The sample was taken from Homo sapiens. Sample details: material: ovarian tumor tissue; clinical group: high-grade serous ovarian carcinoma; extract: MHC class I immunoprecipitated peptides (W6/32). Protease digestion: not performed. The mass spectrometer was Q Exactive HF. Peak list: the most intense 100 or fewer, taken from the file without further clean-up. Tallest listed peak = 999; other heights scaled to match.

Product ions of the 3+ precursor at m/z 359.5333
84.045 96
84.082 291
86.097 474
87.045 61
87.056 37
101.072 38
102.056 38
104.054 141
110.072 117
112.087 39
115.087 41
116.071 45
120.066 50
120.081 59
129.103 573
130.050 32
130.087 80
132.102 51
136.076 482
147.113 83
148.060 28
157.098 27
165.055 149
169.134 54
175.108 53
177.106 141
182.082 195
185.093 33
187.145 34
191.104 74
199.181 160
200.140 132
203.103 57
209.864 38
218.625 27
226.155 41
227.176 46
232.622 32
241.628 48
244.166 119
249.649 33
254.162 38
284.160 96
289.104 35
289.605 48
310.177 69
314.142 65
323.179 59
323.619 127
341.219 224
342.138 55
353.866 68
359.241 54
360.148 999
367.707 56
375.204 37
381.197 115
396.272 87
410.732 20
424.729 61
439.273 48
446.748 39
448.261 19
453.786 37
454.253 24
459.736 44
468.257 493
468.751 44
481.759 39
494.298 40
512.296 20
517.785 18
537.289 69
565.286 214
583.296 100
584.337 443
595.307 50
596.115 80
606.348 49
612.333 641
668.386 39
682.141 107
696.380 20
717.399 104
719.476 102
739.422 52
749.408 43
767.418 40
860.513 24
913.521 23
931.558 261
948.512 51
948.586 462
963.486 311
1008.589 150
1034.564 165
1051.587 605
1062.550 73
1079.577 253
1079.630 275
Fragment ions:
m/z 136.076: imm(Y)
m/z 86.097: imm(L/I)
m/z 84.082: imm(K-17)
m/z 565.286: b5-18
m/z 182.082: y1
m/z 110.072: imm(H)
m/z 381.197: b3
m/z 583.296: b5
m/z 191.104: b3(2+)
m/z 310.177: y2
m/z 739.422: a7
m/z 241.628: b4(2+)
m/z 749.408: b7-18
m/z 494.298: y4
m/z 767.418: b7
m/z 668.386: a6
m/z 112.087: imm(R-17)
m/z 375.204: b7-18(2+)
m/z 232.622: b4-18(2+)
m/z 696.380: b6
m/z 448.261: b8(2+)
Rank 1: RSHTTIAKY (99%)
Explained intensity: 21%; Cleavages seen: 6 of 8; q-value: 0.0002; Neutral mass: 1075.578 Da; Residues whose order the peaks leave open: R1-H3